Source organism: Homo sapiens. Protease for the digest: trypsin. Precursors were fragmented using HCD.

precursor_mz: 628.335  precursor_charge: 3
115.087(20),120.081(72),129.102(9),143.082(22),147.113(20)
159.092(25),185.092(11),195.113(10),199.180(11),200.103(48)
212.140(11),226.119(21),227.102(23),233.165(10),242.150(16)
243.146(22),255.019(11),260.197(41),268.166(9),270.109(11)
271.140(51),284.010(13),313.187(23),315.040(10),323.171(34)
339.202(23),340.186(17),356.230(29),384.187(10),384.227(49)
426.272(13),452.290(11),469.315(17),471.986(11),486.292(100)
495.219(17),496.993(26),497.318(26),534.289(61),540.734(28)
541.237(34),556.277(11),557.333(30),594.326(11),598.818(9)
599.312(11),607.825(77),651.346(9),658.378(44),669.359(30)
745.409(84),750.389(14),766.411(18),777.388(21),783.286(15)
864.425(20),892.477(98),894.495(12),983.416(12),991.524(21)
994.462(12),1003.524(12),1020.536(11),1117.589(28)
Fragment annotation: 147.113 -> y1; 260.197 -> y2; 486.292 -> y4; 557.333 -> y5; 658.378 -> y6; 745.409 -> y7; 892.477 -> y8; 1020.536 -> y9; 1117.589 -> y10; 607.825 -> y11²⁺; 750.389 -> y14²⁺; 143.082 -> b2; 200.103 -> b3; 271.140 -> b4; 384.227 -> b5; 669.359 -> b8; 766.411 -> b9; 991.524 -> b11; 129.102 -> y1-H2O; 598.818 -> y11-H2O²⁺; 599.312 -> y11-NH3²⁺; 594.326 -> b7-H2O; 651.346 -> b8-H2O; 115.087 -> a2; 243.146 -> a4; 356.230 -> a5; 195.113 -> int PP; 226.119 -> int PQ; 227.102 -> int PE; 242.150 -> int GAL; 270.109 -> int N[+0.9840]GP; 313.187 -> int AGAL; 323.171 -> int PPQ; 340.186 -> int PEI; 120.081 -> F immonium
Peptide: AAGALLN[+0.9840]GPPQFSTAPEIK (near certain)
PTMs: deamidation on N7; Molecular formula: C85H135N21O27; Cleavages seen: 14 of 18; From protein: CCR4-NOT transcription complex subunit 3 (CNOT3, O75175); Position in protein: 517-535; Precursor neutral mass: 1881.983 Da; Order not fixed by the main ion series: L6-G8, P16-E17